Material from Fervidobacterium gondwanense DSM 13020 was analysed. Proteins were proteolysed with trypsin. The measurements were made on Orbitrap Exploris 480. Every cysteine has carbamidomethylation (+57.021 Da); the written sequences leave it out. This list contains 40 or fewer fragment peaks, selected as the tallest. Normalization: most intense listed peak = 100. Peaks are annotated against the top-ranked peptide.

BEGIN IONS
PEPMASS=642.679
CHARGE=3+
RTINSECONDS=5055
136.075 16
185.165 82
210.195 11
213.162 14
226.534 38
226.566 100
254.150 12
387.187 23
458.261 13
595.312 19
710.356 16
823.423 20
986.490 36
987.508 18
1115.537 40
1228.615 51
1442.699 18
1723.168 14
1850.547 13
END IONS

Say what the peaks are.
595.31 [y4], 710.36 [y5 +D], 823.42 [y6 +I], 986.49 [y7 +Y], 1115.54 [y8 +E], 1228.62 [y9 +I], 1442.70 [y11 +DV], 213.16 [b2 +VI], 185.17 [a2], 387.19 [int(GTLD)], 136.08 [Y immonium]

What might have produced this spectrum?
VIGTLDVIEYIDYKER
Posterior probability: 99%
Lower-ranked matches: nothing close

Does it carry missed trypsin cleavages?
No cut occurred after K14, so the count is 1.

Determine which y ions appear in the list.
y4, y5, y6, y7, y8, y9 and y11.

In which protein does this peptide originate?
Phosphoglucomutase (SAMN02745226_01092, A0A1M7SMK2), residues 482 to 497.